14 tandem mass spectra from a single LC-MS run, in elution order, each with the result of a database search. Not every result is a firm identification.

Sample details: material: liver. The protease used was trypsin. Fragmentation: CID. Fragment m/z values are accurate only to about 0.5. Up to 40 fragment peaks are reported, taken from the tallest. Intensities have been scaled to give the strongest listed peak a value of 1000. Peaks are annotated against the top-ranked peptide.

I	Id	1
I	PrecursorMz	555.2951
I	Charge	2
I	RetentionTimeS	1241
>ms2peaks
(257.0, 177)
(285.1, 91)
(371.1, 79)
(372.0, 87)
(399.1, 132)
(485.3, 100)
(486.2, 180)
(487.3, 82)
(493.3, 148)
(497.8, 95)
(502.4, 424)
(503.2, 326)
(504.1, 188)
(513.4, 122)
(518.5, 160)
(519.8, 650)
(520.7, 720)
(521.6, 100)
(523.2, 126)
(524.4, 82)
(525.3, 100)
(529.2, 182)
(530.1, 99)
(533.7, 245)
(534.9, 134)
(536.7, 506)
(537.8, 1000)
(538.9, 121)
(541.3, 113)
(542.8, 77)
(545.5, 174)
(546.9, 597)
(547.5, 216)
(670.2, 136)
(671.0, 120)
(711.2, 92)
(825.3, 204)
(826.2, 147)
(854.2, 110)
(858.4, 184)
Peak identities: none
Candidate: unidentified

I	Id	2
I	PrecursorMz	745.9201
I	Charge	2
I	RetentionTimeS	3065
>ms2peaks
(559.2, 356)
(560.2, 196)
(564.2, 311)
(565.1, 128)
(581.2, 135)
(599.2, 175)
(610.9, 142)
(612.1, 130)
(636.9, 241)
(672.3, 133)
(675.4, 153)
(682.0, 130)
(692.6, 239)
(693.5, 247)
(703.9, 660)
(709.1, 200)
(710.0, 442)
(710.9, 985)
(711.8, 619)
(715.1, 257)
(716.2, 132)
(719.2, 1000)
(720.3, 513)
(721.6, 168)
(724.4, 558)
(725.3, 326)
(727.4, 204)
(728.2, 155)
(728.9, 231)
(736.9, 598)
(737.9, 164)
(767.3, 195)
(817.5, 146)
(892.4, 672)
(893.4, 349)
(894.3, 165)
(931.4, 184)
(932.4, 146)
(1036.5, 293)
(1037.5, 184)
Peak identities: {"y6": 724.4, "y8": 892.4, "y10": 1036.5, "y12++": 610.9, "b7": 599.2, "b9": 767.3, "b7-H2O": 581.2, "precursor-H2O++": 736.9, "y6 iso1": 725.3, "y8 iso1": 893.4, "y10 iso1": 1037.5}
Candidate: (cam)-GGVIAGSPAPPELIR (confidence 30%)

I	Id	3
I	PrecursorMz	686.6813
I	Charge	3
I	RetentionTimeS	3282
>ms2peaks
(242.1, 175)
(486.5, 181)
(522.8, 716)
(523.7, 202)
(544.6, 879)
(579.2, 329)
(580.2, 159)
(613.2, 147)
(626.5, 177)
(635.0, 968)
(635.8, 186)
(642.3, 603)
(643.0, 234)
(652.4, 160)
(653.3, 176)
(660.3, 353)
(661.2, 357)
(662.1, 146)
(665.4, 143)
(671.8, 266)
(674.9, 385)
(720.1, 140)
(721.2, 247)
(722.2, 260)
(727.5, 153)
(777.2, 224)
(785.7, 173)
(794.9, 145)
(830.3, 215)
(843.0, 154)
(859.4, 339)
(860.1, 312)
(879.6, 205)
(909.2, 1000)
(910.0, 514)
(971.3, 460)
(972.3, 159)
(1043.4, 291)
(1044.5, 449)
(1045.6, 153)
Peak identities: none
Candidate: no confident match

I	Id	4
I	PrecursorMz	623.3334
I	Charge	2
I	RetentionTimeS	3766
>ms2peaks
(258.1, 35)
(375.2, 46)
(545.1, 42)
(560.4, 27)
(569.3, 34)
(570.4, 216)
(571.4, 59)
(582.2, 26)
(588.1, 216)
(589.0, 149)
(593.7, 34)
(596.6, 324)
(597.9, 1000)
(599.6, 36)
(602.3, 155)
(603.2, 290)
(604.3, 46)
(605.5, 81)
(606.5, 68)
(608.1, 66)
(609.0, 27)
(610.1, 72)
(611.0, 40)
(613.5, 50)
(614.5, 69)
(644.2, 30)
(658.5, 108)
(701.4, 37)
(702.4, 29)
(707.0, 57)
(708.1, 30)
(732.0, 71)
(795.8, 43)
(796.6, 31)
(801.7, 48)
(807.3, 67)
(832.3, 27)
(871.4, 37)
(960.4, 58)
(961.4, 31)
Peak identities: {"y3": 375.2, "y5": 602.3, "y6": 701.4, "y7": 832.3, "y8": 960.4, "b4": 545.1, "b5": 644.2, "b7": 871.4, "a2": 258.1, "y8 iso1": 961.4}
Candidate: (cam)-DLQMVNISLR (confidence 35%)

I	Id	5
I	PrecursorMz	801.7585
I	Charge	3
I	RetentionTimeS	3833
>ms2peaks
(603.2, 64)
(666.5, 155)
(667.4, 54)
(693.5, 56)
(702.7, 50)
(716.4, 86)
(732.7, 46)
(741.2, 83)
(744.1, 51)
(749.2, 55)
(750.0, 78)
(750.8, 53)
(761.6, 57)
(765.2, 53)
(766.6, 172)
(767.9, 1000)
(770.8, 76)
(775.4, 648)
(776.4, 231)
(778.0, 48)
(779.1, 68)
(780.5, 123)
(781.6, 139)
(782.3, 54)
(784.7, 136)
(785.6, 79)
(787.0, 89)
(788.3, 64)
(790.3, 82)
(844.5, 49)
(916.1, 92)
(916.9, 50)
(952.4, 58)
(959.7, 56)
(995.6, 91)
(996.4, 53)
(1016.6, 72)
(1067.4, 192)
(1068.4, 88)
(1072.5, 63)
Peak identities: {"y5": 603.2, "y6": 716.4, "y12++": 666.5, "y18++": 1016.6, "y19++": 1067.4, "b9": 1072.5, "b15++": 844.5, "b6-NH3": 788.3}
Candidate: (cam)-VNTNYRPGLPFSGQVLLVDEK (confidence 35%)

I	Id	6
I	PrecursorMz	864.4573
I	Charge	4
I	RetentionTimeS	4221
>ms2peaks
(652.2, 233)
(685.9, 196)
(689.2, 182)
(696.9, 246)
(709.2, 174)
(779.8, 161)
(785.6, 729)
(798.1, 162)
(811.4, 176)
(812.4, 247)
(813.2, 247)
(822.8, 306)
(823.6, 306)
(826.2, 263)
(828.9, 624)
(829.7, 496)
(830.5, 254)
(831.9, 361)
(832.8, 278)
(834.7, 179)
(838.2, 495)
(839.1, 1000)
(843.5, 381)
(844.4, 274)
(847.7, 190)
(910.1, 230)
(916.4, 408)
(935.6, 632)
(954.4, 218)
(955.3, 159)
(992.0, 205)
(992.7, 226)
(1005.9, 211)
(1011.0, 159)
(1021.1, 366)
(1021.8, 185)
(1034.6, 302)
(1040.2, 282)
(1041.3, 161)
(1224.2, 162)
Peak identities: none
Candidate: unassigned

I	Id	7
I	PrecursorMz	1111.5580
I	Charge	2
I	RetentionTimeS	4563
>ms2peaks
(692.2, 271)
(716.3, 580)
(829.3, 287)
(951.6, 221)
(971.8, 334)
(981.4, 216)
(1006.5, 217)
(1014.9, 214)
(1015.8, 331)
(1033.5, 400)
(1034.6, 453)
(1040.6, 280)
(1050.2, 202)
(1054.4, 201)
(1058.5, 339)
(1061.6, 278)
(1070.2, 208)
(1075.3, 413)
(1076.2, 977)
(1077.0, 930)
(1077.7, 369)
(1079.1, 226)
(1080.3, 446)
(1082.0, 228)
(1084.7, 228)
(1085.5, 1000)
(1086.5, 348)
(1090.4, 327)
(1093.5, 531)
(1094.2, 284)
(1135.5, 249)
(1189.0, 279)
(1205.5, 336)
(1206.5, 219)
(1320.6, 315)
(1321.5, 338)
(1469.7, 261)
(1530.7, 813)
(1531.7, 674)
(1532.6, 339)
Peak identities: {"y6": 716.3, "y7": 829.3, "y9": 1033.5, "y11": 1205.5, "y12": 1320.6, "y14": 1530.7, "b6": 692.2, "y11 iso1": 1206.5, "y14 iso1": 1531.7}
Candidate: VQGDYEPIDATGFININSLR (confidence 85%)
Mass error: -0.0 ppm; Stretches of unproven order: V1-E6, P7-I8, A10-T11, G12-F13, N15-R20

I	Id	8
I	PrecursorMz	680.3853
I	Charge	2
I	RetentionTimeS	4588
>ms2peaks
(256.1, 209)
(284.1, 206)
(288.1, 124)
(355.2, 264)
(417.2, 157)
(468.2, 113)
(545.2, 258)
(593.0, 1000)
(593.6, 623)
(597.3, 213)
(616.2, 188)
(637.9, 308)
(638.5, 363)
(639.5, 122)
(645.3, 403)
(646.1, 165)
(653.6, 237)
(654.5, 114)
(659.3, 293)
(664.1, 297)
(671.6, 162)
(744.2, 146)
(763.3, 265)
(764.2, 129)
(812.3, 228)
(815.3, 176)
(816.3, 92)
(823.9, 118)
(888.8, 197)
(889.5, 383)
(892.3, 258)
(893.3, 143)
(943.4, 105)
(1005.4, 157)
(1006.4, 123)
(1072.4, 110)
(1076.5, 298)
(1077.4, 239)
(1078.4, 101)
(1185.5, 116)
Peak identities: {"y2": 288.1, "y3": 417.2, "y4": 545.2, "y5": 616.2, "y6": 763.3, "y7": 892.3, "y8": 1005.4, "y9": 1076.5, "b2": 284.1, "b3": 355.2, "b4": 468.2, "b5": 597.3, "b6": 744.2, "b7": 815.3, "b8": 943.4, "b9": 1072.4, "b10": 1185.5, "a2": 256.1, "precursor-H2O++": 671.6, "y6 iso1": 764.2, "b7 iso1": 816.3, "y7 iso1": 893.3, "y8 iso1": 1006.4, "y9 iso1": 1077.4}
Candidate: (cam)-LLALEFAQELR (confidence 70%)

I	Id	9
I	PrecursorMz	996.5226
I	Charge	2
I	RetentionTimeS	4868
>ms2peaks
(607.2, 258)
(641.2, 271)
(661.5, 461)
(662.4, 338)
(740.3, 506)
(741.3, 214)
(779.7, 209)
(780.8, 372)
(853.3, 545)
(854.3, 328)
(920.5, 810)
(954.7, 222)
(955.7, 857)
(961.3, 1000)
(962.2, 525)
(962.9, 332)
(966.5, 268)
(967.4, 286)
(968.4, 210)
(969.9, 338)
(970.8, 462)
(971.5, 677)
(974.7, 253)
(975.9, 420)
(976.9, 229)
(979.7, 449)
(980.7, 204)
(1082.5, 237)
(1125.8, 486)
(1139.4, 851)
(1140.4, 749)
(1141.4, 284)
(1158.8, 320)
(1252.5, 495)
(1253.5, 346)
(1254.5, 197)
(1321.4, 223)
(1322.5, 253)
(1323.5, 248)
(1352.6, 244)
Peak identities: {"y5": 607.2, "y9": 967.4, "y11": 1139.4, "y12": 1252.5, "b6": 641.2, "b7": 740.3, "y7 or b8": 853.3, "y10 or b11": 1082.5, "b7 iso1": 741.3, "y9 iso1": 968.4, "y11 iso1": 1140.4, "y12 iso1": 1253.5}
Candidate: (cam)-LNAGEVVIGDGGFVFALEK (confidence 35%)

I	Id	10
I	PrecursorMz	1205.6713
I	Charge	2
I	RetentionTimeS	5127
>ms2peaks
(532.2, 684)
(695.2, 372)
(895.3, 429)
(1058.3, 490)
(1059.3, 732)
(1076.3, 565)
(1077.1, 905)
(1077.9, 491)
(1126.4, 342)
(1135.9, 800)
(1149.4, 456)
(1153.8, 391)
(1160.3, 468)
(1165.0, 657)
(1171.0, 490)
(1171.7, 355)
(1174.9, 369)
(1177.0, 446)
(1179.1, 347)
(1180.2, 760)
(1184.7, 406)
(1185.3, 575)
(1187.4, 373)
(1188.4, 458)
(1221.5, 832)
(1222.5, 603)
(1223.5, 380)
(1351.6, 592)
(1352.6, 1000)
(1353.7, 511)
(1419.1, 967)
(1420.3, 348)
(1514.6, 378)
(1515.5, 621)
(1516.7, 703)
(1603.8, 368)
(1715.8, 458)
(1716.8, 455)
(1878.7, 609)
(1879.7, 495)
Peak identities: {"y5": 532.2, "y6": 695.2, "y8": 895.3, "y9": 1058.3, "y10": 1171.7, "b12": 1351.6, "b13": 1514.6}
Candidate: AVQAVLRNLC(cam)LLYSLYGISQK selected as M+1 (confidence 55%); else AVQAVLRN(deam)LC(cam)LLYSLYGISQK (confidence 10%)
Deamidation and a 13C precursor both add about 1 Da.

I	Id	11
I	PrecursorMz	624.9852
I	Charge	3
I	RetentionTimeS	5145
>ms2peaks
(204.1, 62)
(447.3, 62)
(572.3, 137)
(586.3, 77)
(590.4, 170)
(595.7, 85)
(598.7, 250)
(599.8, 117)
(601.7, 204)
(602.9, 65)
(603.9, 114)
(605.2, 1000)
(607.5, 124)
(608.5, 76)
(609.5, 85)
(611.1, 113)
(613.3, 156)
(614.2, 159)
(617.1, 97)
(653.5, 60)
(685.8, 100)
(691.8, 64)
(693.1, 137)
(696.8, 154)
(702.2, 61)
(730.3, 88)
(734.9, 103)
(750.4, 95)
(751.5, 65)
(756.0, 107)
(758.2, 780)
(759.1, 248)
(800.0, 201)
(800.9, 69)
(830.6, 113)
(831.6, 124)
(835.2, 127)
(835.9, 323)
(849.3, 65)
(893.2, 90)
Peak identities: {"y2": 204.1, "y6": 617.1, "y7": 730.3, "y8++": 447.3, "y10++": 586.3, "b6": 702.2, "b9++": 572.3, "b11++": 685.8, "b12++": 750.4, "b13++": 800.0}
Candidate: (cam)-TTSLELFMYLNEVAGK (confidence 15%); else TTSLE(cam)LFMYLNEVAGK (confidence 10%)
The site of the modification is ambiguous.

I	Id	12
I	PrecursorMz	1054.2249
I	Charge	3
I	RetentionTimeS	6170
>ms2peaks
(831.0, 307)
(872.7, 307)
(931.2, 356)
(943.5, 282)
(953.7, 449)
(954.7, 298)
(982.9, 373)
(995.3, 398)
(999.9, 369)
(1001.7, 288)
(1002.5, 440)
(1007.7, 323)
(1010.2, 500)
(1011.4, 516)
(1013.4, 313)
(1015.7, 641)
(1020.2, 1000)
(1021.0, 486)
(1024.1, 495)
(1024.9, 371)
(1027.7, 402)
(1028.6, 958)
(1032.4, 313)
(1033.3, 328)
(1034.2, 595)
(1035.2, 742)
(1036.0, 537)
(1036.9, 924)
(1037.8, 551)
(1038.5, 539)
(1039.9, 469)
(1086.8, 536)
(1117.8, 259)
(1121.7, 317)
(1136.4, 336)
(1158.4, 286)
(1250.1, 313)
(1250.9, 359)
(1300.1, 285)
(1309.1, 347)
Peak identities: {"y21++": 1121.7, "y23++": 1250.1, "b18++": 1033.3}
Candidate: TMLDSLWAAAQEFQAWKSPGASLLPVLTK selected as M+1 (confidence 30%)

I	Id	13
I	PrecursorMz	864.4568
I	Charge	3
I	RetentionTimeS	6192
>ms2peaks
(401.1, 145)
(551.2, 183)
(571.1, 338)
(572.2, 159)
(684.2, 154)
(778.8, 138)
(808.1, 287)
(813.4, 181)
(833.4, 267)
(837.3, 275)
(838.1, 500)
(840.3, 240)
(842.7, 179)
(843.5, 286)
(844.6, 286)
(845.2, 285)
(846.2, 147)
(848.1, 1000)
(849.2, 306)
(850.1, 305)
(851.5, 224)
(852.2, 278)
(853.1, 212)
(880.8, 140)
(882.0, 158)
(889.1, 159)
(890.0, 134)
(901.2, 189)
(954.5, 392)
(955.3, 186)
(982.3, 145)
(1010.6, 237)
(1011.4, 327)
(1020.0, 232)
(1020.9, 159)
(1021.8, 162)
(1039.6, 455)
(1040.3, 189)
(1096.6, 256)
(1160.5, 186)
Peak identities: {"y3": 401.1, "y5": 571.1, "y6": 684.2, "y7": 813.4, "y14++": 852.2, "b5": 551.2, "b14++": 833.4, "b16++": 954.5, "b17++": 1011.4, "b18++": 1039.6, "b20++": 1160.5, "y5 iso1": 572.2}
Candidate: GLPPWPQLN(deam)QLEQYLEIGLEPR (confidence 35%); else GLPPWPQLNQLEQ(deam)YLEIGLEPR (confidence 25%); else GLPPWPQLNQ(deam)LEQYLEIGLEPR (confidence 20%); else GLPPWPQ(deam)LNQLEQYLEIGLEPR (confidence 5%)
The site of the modification is ambiguous.

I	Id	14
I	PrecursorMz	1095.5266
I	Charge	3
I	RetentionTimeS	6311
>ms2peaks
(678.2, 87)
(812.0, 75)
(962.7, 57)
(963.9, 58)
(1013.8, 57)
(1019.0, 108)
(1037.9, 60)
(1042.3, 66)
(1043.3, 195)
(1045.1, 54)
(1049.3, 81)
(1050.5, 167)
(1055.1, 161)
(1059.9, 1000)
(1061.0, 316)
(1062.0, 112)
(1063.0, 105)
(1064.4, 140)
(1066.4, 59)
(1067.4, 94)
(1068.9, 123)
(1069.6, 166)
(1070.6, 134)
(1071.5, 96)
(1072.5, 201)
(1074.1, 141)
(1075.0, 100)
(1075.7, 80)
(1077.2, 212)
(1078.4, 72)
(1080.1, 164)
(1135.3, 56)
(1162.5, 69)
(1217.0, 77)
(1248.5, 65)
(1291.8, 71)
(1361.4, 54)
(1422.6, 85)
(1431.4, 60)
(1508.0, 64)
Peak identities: {"y5": 678.2, "y16++": 962.7, "y17++": 1019.0, "y18++": 1075.7, "y21++": 1248.5}
Candidate: TEAQPFDPTFILAC(cam)APC(cam)NVIC(cam)SILFNER selected as M+1 (confidence 55%)